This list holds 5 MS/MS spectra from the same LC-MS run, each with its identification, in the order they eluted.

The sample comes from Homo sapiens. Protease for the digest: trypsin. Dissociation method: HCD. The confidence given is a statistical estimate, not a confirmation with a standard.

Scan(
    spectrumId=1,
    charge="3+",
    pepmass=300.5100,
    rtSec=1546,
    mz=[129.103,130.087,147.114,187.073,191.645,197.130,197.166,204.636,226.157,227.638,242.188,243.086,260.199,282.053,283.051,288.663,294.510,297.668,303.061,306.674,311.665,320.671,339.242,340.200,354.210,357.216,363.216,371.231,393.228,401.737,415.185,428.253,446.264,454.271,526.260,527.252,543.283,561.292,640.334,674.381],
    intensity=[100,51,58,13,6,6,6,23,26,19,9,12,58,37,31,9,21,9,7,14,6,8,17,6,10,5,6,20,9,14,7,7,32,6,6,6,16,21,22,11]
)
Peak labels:
m/z 129.103: y1-H2O
m/z 130.087: y1-NH3
m/z 147.114: y1
m/z 187.073: internal GE
m/z 226.157: b2
m/z 227.638: b4^2
m/z 242.188: y2-H2O
m/z 260.199: y2
m/z 294.510: precursor-H2O^3
m/z 311.665: b6-H2O^2
m/z 320.671: b6^2
m/z 339.242: b3
m/z 357.216: internal KID
m/z 371.231: y3-H2O
m/z 393.228: y7-NH3^2
m/z 401.737: y7^2
m/z 415.185: internal IDGE
m/z 428.253: y4-H2O
m/z 446.264: y4
m/z 454.271: b4
m/z 543.283: y5-H2O
m/z 561.292: y5
m/z 640.334: b6
m/z 674.381: y6
Candidate: PKIDGELK - 90%
Explained intensity: 74%; Order not fixed by the main ion series: G5-E6

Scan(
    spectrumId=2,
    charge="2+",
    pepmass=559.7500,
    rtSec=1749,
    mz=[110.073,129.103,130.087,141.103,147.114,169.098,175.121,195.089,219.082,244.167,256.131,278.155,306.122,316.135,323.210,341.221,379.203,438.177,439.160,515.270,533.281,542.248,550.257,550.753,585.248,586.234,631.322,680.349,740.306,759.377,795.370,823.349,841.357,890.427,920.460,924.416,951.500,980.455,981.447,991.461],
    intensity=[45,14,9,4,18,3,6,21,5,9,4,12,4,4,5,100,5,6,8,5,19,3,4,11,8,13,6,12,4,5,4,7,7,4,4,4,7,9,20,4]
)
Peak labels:
m/z 110.073: immonium H
m/z 129.103: y1-H2O
m/z 130.087: y1-NH3
m/z 147.114: y1
m/z 195.089: b2
m/z 256.131: internal PGT
m/z 278.155: y2
m/z 306.122: b3-H2O
m/z 379.203: y3
m/z 439.160: b4
m/z 515.270: y5-H2O
m/z 533.281: y5
m/z 550.753: precursor-H2O^2
m/z 586.234: b5
m/z 680.349: y6
m/z 740.306: b7
m/z 795.370: y7
m/z 823.349: b8-H2O
m/z 841.357: b8
m/z 924.416: y8
m/z 981.447: y9
Candidate: HGQ[Deamidated]DFPGTMK - 90%
Explained intensity: 55%; Protein match: Proto-oncogene vav (VAV1, P15498); Residues: 567-576; Protein's organism: Homo sapiens; Order not fixed by the main ion series: P6-G7

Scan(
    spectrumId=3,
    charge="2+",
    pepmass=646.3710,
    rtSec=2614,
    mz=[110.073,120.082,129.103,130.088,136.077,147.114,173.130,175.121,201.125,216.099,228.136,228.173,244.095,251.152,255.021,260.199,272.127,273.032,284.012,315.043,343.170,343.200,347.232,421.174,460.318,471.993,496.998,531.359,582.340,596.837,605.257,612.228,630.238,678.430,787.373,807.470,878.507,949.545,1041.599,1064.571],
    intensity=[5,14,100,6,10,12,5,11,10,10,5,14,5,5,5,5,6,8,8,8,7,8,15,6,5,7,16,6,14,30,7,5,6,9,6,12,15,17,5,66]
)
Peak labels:
m/z 120.082: immonium F
m/z 129.103: y1-H2O
m/z 130.088: y1-NH3
m/z 147.114: y1
m/z 173.130: internal IS-CO
m/z 201.125: internal IS
m/z 228.173: b2
m/z 260.199: y2
m/z 272.127: internal AAE
m/z 343.200: b3
m/z 347.232: y3
m/z 460.318: y4
m/z 531.359: y5
m/z 596.837: y11^2
m/z 678.430: y6
m/z 807.470: y7
m/z 878.507: y8
m/z 949.545: y9
m/z 1064.571: y10
Candidate: VKDAAEFAISIK - 99%
Explained intensity: 69%; Protein match: Proto-oncogene vav (VAV1, P15498); Residues: 699-710; Protein's organism: Homo sapiens; Order not fixed by the main ion series: none

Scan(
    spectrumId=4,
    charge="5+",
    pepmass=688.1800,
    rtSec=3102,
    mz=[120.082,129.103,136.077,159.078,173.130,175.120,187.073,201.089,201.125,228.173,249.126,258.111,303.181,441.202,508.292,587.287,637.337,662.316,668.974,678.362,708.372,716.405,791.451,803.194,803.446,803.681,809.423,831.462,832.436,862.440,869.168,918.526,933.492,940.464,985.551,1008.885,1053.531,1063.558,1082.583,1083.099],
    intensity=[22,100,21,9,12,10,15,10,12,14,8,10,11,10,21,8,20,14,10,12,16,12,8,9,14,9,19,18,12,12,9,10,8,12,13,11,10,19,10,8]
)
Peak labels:
m/z 120.082: immonium F
m/z 136.077: immonium Y
m/z 159.078: internal DA-CO
m/z 173.130: internal IS-CO
m/z 175.120: y1
m/z 187.073: internal DA
m/z 201.089: internal AE
m/z 201.125: internal IS
m/z 228.173: b2
m/z 258.111: internal DAA
m/z 508.292: y4
m/z 637.337: y5
m/z 708.372: y6
m/z 716.405: y12^2
m/z 809.423: y7
m/z 831.462: y21^3
m/z 832.436: b8
m/z 869.168: y22^3
m/z 940.464: y8
m/z 1082.583: y18^2
Candidate: VKDAAEFAISIKYNVEVKHIKIMTAEGLYR - 90%
Explained intensity: 48%; Protein match: Proto-oncogene vav (VAV1, P15498); Residues: 699-728; Protein's organism: Homo sapiens; Order not fixed by the main ion series: V1-K2, D3-A8, S10-K12, Y13-K18, H19-I22, G27-Y29

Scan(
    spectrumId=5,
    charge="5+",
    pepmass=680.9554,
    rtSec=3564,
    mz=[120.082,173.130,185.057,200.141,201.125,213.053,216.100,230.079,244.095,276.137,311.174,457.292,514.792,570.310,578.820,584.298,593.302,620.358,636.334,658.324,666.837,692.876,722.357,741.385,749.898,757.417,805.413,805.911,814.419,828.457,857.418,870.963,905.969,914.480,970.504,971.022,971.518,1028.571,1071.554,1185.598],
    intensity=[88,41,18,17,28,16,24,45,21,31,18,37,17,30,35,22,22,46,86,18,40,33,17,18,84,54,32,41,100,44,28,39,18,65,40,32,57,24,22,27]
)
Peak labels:
m/z 120.082: immonium F
m/z 173.130: internal LS-CO
m/z 201.125: internal LS
m/z 213.053: b2-NH3
m/z 216.100: internal TN
m/z 230.079: b2
m/z 244.095: internal NE
m/z 276.137: internal FQ
m/z 457.292: y4
m/z 514.792: y9^2
m/z 570.310: y10-NH3^2
m/z 578.820: y10^2
m/z 584.298: b10-H2O^2
m/z 593.302: b10^2
m/z 620.358: y5
m/z 636.334: y11^2
m/z 658.324: b11-NH3^2
m/z 666.837: b11^2
m/z 692.876: y12^2
m/z 722.357: b12-NH3^2
m/z 741.385: y13-NH3^2
m/z 749.898: y13^2
m/z 757.417: y6
m/z 805.413: y14-H2O^2
m/z 805.911: y14-NH3^2
m/z 814.419: y14^2
m/z 828.457: y7
m/z 857.418: b7
m/z 870.963: y15^2
m/z 905.969: y16-NH3^2
m/z 914.480: y16^2
m/z 970.504: b8
m/z 971.022: y17^2
m/z 971.518: y17^2 isotope
m/z 1028.571: y9
m/z 1071.554: b9
m/z 1185.598: b10
Candidate: DNETLRQITNFQLSIENLDQSLAHYGRPK - 99%
Explained intensity: 96%; Protein match: Proto-oncogene vav (VAV1, P15498); Residues: 376-404; Protein's organism: Homo sapiens; Order not fixed by the main ion series: D1-N2, E3-Q7, S21-L22, G26-K29